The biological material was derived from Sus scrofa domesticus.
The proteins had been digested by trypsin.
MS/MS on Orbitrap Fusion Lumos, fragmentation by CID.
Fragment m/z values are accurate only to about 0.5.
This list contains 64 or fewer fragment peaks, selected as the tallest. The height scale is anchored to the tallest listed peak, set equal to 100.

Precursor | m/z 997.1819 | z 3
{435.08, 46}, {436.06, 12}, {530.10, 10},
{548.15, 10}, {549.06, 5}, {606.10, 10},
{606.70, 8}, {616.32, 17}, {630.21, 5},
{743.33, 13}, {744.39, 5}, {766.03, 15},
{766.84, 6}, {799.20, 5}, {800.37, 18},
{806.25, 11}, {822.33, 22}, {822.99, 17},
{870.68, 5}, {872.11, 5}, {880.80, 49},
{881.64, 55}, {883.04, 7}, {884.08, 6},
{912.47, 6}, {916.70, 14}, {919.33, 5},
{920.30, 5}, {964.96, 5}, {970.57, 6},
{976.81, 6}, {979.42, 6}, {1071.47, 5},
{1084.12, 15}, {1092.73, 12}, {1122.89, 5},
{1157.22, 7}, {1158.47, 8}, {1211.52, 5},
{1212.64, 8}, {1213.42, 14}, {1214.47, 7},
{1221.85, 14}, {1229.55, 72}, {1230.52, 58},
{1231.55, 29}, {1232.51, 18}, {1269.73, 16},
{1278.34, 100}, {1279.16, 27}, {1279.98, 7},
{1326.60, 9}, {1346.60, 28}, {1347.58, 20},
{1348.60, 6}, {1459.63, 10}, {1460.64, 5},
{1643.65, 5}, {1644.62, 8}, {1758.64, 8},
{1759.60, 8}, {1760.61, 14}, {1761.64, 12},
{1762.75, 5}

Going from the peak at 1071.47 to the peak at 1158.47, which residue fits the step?
That is a gap of 87.00, so it matches serine (S) (residue mass 87.03).

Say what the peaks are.
435.08 [y3 +PYR], 548.15 [y4 +L], 806.25 [y6 +EE], 1231.55 [y10], 616.32 [y10²⁺], 1346.60 [y11 +D], 1459.63 [y12 +L], 880.80 [y15²⁺ +PGF], 916.70 [y16²⁺ +A], 630.21 [b4], 743.33 [b5 +L], 800.37 [b6 +G], 1071.47 [b9 +PSS], 1158.47 [b10 +S], 1229.55 [b11 +A], 766.03 [b14²⁺ +PGF], 1643.65 [b15 +L], 822.33 [b15²⁺], 1092.73 [b20²⁺], 1157.22 [b21²⁺ +E], 1221.85 [b22²⁺ +E], 1278.34 [b23²⁺ +L], 1211.52 [b11-H2O], 1212.64 [b22-H2O²⁺], 1326.60 [b12 or b24²⁺], 436.06 [y3 13C], 549.06 [y4 13C], 744.39 [b5 13C], 1230.52 [b11 13C], 1232.51 [y10 13C], 1347.58 [y11 13C], 1460.64 [y12 13C]

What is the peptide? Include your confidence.
(+229.16)-GLTELGPSSSAPGFLDPNTLEELPYR
Probability: 99%
Lower-ranked matches: none found

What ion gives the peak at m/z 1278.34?
The peak at m/z 1278.34 comes from b23²⁺, that is, the first 23 residues (GLTELGPSSSAPGFLDPNTLEEL), charge 2+.

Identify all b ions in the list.
b4, b5, b6, b9, b10, b11, b14, b15, b20, b21, b22 and b23.

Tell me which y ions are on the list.
y3, y4, y6, y10, y11, y12, y15 and y16.